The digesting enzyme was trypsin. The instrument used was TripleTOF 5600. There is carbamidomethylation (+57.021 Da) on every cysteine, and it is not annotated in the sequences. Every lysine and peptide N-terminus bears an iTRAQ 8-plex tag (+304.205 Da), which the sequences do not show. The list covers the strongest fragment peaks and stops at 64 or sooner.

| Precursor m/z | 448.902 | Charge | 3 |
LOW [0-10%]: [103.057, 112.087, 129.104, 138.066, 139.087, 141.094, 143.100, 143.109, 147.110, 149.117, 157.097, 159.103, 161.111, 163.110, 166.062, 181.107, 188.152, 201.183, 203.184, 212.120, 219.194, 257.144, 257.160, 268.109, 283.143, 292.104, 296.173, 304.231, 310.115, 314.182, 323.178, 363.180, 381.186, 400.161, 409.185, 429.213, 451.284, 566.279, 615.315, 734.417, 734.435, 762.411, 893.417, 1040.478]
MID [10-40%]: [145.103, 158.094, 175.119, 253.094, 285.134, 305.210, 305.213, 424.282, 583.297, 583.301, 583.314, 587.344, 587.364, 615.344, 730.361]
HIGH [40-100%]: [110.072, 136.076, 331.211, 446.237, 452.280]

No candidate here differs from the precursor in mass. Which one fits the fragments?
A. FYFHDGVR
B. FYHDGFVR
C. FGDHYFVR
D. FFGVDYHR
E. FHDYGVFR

A

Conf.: almost certain, 99%
Interpreted peaks: immonium H = 110.072, immonium R-NH3 = 112.087, internal GV-CO = 129.104, immonium Y = 136.076, internal GV = 157.097, y1-NH3 = 158.094, y1 = 175.119, internal HD = 253.094, y2-NH3 = 257.160, y5-H2O++ = 283.143, internal FH = 285.134, whole tag = 305.213, internal HDG = 310.115, y3-NH3 = 314.182, y3 = 331.211, internal FHD = 400.161, internal HDGV = 409.185, a1 = 424.282, y4-NH3 = 429.213, y4 = 446.237, b1 = 452.280, y5 = 583.297, a2 = 587.344, b2 = 615.344, y6 = 730.361, a3 = 734.417, b3 = 762.411, y7 = 893.417